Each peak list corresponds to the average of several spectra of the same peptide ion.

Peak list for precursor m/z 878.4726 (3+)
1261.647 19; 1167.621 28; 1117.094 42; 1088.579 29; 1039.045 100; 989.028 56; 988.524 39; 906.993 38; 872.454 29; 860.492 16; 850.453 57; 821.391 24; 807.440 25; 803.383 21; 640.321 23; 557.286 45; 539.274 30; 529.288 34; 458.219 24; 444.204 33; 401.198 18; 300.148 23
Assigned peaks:
ion	m/z
y20²⁺	1039.045
y17²⁺	850.453
y19²⁺ iso1	989.028
b6	557.286
y22²⁺	1117.094
y19²⁺	988.524
y18²⁺	906.993
a6	529.288
b6-H2O	539.274
parent-H2O³⁺	872.454
y21²⁺	1088.579
y23²⁺	1167.621
b8	821.391
b5	458.219
b7-H2O	640.321
b3	300.148
b8-H2O	803.383
b4	401.198
y8	860.492
Proposed sequence: IGETGVTYISSGALTHSVTALDISLK
Estimated probability: 0.90
Could also be: none
Mods: none
Monoisotopic mass: 2632.3960 Da
Explained intensity: 90%
Order not fixed by the main ion series: I1-E3, S10-V18, T19-K26

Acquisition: Organism: Zea mays. Peptides were fragmented with CID.